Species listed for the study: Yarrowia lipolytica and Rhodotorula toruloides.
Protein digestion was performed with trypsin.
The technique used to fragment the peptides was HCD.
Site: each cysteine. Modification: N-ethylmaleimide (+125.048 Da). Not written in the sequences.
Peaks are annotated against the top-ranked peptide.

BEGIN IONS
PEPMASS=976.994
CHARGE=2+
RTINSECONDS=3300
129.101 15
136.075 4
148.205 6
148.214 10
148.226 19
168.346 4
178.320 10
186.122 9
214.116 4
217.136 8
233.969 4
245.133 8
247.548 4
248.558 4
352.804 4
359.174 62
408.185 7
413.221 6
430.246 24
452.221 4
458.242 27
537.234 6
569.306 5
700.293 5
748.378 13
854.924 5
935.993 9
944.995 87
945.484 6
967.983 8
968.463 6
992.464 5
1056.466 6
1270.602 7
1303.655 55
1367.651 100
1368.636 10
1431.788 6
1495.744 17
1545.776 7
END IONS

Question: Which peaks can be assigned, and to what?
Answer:
408.185: y3 +NM(ox)K
537.234: y4 +E
700.293: y5 +Y
1056.466: y8 +VQE
1270.602: y10 +TI
1367.651: y11 +P
1495.744: y12 +K
748.378: y12(2+)
854.924: y14(2+) +NV
245.133: b2 +ML
359.174: b3 +N
458.242: b4 +V
1545.776: b13
129.101: y1-H2O
992.464: y8-CH4SO
1303.655: y11-CH4SO
569.306: b5-NH3
217.136: a2
430.246: a4
944.995: precursor-CH4SO(2+)
967.983: precursor-H2O(2+)
136.075: Imm-Y

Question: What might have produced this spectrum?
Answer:
* MLNVKPTIVQEYENM(ox)K	0.99

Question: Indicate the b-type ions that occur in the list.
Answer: b2, b3, b4 and b13.

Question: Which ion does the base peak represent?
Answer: At m/z 1367.651: y11, corresponding to the last 11 residues (PTIVQEYENMK), charge 1+.

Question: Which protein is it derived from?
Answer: MBF1 domain containing protein (Rt10032_c24g6721, A0A511KT35, Rhodotorula toruloides), residues 124 to 139 (other genes whose proteins hold it: 2).